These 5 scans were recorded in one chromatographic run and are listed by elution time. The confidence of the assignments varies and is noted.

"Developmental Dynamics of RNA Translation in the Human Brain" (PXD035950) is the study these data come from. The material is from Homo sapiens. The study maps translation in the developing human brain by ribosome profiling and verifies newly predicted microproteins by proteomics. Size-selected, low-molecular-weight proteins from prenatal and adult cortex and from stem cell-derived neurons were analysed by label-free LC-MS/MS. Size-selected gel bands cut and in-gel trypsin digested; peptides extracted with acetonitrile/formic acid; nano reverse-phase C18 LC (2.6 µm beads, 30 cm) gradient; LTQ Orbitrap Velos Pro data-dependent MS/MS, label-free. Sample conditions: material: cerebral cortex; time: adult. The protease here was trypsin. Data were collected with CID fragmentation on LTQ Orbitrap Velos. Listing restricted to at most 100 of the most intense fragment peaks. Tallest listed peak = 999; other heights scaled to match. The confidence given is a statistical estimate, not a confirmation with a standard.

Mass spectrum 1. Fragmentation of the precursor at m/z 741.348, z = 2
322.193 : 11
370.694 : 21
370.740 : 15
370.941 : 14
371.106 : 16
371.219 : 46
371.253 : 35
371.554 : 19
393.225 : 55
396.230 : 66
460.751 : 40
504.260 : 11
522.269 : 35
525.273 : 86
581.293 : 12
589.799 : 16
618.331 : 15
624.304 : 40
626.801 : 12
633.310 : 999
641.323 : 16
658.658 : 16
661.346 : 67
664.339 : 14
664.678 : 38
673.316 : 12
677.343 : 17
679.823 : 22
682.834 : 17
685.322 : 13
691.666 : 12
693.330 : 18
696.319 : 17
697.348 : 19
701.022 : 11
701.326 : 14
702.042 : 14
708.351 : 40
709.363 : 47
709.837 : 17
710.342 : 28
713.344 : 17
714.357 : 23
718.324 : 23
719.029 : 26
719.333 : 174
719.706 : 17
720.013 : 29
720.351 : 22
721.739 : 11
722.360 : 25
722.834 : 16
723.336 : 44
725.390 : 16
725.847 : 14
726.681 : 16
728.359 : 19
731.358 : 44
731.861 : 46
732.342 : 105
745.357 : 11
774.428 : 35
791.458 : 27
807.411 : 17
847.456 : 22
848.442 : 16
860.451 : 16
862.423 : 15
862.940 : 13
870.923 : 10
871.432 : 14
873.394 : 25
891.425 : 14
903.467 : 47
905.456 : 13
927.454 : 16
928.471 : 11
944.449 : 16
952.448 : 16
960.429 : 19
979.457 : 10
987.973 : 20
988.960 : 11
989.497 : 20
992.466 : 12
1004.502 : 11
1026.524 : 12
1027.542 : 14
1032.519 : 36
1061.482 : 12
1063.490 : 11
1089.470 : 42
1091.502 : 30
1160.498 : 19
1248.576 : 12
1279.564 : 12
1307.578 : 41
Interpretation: TDSEEEIREAFR
Chance of being right: 0.99
Ion assignments: 633.31 -> y10^2+, 732.34 -> prec-H2O^2+, 525.27 -> y8^2+, 661.35 -> y5-NH3, 396.23 -> y6^2+, 393.23 -> y3, 903.47 -> y7-NH3, 1089.47 -> b9, 1307.58 -> b11, 624.30 -> y10-H2O^2+, 460.75 -> y7^2+, 1032.52 -> y8-NH3, 774.43 -> y6-NH3, 522.27 -> y4, 791.46 -> y6, 960.43 -> b8, 1160.50 -> b10, 589.80 -> y9^2+, 1061.48 -> a9, 1248.58 -> y10-NH3, 504.26 -> y4-H2O

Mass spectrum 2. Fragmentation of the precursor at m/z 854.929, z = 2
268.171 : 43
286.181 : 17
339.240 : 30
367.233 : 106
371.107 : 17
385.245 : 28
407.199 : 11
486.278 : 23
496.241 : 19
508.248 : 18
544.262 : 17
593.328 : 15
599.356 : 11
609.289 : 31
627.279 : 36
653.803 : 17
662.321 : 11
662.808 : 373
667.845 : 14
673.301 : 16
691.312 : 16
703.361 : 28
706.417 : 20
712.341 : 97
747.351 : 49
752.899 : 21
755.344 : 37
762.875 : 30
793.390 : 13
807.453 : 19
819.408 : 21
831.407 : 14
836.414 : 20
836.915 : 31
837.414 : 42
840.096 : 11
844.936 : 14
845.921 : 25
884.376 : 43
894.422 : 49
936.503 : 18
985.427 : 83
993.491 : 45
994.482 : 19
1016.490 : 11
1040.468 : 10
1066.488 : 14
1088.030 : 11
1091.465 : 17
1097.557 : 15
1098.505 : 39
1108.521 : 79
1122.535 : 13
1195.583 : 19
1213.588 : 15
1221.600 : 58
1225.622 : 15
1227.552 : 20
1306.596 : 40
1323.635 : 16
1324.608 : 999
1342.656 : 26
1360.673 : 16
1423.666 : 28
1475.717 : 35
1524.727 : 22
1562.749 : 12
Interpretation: ALTVPELTQ(deam)QMFDSK
Chance of being right: 0.95
Ion assignments: 1324.61 -> y11, 662.81 -> y11^2+, 367.23 -> b4-H2O, 712.34 -> y12^2+, 985.43 -> y8, 268.17 -> b3-H2O, 884.38 -> y7, 1306.60 -> y11-H2O, 1098.51 -> y9, 755.34 -> y6, 627.28 -> y5, 1475.72 -> b13, 762.88 -> y13^2+, 1423.67 -> y12, 385.25 -> b4, 1342.66 -> b12-H2O, 845.92 -> prec-H2O^2+, 1524.73 -> y13, 819.41 -> y14^2+, 706.42 -> b7-H2O, 1227.55 -> y10, 496.24 -> y4, 807.45 -> b8-H2O, 1195.58 -> b11-H2O, 936.50 -> b9-H2O, 653.80 -> y11-H2O^2+, 286.18 -> b3, 1360.67 -> b12, 593.33 -> b6-H2O, 1562.75 -> b14

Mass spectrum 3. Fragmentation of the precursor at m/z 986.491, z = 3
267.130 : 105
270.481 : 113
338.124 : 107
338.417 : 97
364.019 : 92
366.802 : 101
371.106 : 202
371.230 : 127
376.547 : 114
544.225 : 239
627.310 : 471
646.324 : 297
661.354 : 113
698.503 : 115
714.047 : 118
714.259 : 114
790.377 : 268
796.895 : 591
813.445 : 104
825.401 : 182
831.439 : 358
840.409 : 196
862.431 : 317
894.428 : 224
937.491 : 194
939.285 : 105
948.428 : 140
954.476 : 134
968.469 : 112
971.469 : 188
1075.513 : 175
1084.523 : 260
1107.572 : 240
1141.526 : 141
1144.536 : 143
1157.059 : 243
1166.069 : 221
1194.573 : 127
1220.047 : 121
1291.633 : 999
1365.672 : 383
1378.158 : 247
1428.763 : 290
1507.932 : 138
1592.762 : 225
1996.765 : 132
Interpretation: KVGNVEYFGLGNSPGFPLQYYPYYGK
Chance of being right: 0.90
Ion assignments: 1291.63 -> y10, 796.90 -> y13^2+, 627.31 -> y5, 1365.67 -> b13, 646.32 -> y10^2+, 790.38 -> y6, 1084.52 -> b20^2+, 1157.06 -> b21-H2O^2+, 1107.57 -> b10, 1592.76 -> y13, 1166.07 -> b21^2+, 840.41 -> y14^2+, 937.49 -> b8, 825.40 -> b16-NH3^2+, 1075.51 -> y19-H2O^2+, 1194.57 -> y9

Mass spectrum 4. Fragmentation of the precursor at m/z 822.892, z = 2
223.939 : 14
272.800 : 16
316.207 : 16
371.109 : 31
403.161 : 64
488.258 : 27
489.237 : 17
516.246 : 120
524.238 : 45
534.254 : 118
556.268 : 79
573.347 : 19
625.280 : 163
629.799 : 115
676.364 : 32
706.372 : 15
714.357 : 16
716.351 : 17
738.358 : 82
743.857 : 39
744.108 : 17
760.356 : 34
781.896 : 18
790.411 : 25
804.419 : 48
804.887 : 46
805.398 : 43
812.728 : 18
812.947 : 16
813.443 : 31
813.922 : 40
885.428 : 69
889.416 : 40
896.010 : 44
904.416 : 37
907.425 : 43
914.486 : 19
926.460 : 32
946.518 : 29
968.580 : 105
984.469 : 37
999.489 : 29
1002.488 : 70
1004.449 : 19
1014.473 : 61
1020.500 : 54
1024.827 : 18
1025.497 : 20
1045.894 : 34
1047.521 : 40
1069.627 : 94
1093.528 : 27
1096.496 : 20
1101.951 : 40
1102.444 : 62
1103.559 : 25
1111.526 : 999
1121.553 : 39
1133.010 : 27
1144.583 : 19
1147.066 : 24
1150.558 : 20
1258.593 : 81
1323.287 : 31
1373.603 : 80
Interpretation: GTIDFPEFLTMM(ox)AR
Chance of being right: 0.60
Lower-ranked matches: GTIDFPEFLTM(ox)MAR [0.40]
Ion assignments (first sequence): 1111.53 -> y9, 625.28 -> y5, 516.25 -> b5-H2O, 534.25 -> b5, 629.80 -> y10^2+, 738.36 -> y6, 1258.59 -> y10, 1373.60 -> y11, 556.27 -> y9^2+, 1002.49 -> b9-H2O, 885.43 -> y7, 1014.47 -> y8, 1020.50 -> b9, 524.24 -> y4, 907.43 -> b8, 889.42 -> b8-H2O, 1047.52 -> y9-CH4SO, 1121.55 -> b10, 743.86 -> y12^2+, 760.36 -> b7, 1093.53 -> y9-H2O, 1103.56 -> b10-H2O

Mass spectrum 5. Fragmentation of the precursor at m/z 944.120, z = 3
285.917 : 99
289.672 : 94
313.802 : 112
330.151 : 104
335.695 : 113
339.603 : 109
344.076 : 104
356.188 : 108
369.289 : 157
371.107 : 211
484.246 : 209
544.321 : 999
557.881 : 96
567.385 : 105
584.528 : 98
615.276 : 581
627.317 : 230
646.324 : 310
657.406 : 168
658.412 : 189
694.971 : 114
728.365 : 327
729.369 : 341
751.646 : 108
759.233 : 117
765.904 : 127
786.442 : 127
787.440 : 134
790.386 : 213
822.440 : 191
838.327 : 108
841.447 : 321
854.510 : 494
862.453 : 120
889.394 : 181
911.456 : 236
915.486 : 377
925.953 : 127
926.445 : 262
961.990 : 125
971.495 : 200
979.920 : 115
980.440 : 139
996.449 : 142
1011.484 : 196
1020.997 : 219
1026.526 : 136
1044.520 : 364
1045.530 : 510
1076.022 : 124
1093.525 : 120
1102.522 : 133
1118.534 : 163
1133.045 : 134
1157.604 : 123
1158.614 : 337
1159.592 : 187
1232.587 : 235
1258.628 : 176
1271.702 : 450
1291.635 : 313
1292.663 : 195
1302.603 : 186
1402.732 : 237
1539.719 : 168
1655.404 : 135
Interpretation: VGNVEYFGLGN(deam)SPGFPLQYYPYYGK
Chance of being right: 0.40
Lower-ranked matches: VGN(deam)VEYFGLGNSPGFPLQYYPYYGK [0.15]
Ion assignments (first sequence): 1291.64 -> y10, 646.32 -> y10^2+, 926.45 -> y16^2+, 627.32 -> y5, 790.39 -> y6, 1011.48 -> y18^2+, 889.39 -> y15-NH3^2+, 1539.72 -> b15, 1076.02 -> y19-H2O^2+